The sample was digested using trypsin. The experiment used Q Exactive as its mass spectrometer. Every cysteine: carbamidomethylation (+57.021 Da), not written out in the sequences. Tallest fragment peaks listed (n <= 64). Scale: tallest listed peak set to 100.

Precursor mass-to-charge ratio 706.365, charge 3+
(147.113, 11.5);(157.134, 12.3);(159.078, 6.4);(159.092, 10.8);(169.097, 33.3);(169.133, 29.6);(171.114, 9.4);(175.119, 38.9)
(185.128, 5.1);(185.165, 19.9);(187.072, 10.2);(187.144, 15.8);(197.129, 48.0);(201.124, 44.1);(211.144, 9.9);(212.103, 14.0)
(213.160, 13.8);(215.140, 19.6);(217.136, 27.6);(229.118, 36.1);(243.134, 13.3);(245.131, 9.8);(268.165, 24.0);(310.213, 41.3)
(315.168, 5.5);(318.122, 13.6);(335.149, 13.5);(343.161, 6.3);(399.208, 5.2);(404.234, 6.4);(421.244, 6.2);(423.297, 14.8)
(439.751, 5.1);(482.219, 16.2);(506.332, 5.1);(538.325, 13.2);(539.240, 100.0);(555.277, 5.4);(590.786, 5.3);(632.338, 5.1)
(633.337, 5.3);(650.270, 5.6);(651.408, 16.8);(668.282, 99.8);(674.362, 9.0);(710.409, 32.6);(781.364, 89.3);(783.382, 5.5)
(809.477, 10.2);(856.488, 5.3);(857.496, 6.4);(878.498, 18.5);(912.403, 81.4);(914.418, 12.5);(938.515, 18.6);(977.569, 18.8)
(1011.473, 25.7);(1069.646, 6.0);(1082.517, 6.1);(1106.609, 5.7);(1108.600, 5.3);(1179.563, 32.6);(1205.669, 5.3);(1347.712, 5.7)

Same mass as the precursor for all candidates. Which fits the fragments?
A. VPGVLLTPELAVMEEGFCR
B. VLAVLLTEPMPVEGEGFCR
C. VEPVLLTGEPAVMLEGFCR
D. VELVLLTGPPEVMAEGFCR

C; VEPVLLTGEPAVMLEGFCR.

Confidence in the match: near certain
Ion assignments: internal-TG at 159.078, internal-PA at 169.097, internal-PV-28 at 169.133, internal-AV at 171.114, y1 at 175.119, internal-VL-28 at 185.165, internal-GE at 187.072, internal-LT-28 at 187.144, internal-PV at 197.129, a2 at 201.124, internal-VL at 213.160, internal-LT at 215.140, internal-ML-28 at 217.136, b2 at 229.118, internal-LE at 243.134, internal-ML at 245.131, internal-PAV at 268.165, internal-PVL at 310.213, y2-17 at 318.122, y2 at 335.149, internal-PAVM at 399.208, internal-PVLL at 423.297, y3 at 482.219, b5 at 538.325, y4 at 539.240, y5-18 at 650.270, b6 at 651.408, y5 at 668.282, y6 at 781.364, b8 at 809.477, y7 at 912.403, b9 at 938.515, y8 at 1011.473, y9 at 1082.517, b11 at 1106.609, y10 at 1179.563, b12 at 1205.669